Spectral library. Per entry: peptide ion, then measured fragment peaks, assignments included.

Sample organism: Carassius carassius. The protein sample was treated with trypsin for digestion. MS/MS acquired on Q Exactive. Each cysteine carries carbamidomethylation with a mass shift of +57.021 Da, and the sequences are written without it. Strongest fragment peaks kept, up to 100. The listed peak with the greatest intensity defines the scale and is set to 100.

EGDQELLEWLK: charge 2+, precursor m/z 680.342
162.596  27
172.335  13
190.708  14
196.412  12
213.160  15
238.818  15
260.196  30 "y2"
301.114  34 "internal-GDQ"
319.519  19
418.731  25
418.782  26
420.763  30
446.276  75 "y3"
541.189  34 "b5-H2O"
546.952  34
575.317  31 "y4"
650.410  93
688.397  100 "y5"
801.486  80 "y6"
930.527  47 "y7"
989.805  34
1294.825  36
1364.043  42
Assignment confidence: confident

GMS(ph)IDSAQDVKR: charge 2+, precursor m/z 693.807
162.550  2
162.599  4
162.610  2
162.653  2
175.119  5 "y1"
183.277  2
186.128  2
245.645  2
258.091  11 "b3-H3PO4"
303.211  2 "y2"
341.177  3
343.179  12
356.067  3 "b3"
402.280  3 "y3"
418.772  4
418.820  2
430.270  3
440.213  3
456.535  3
497.217  3
517.301  3 "y4"
532.237  10
547.018  4
595.836  3
617.976  3
644.313  5
650.420  12
688.318  4
716.403  1 "y6"
761.378  14
803.434  15 "y7"
828.002  3
898.534  56
917.455  4
918.458  31 "y8"
938.908  5
1031.547  14 "y9"
1032.518  4
1062.469  5
1100.564  29 "y10-H3PO4"
1181.499  4 "y10-NH3"
1216.535  24
1288.626  100
1358.197  5
1386.607  11 "parent"
1430.794  8
Assignment confidence: confident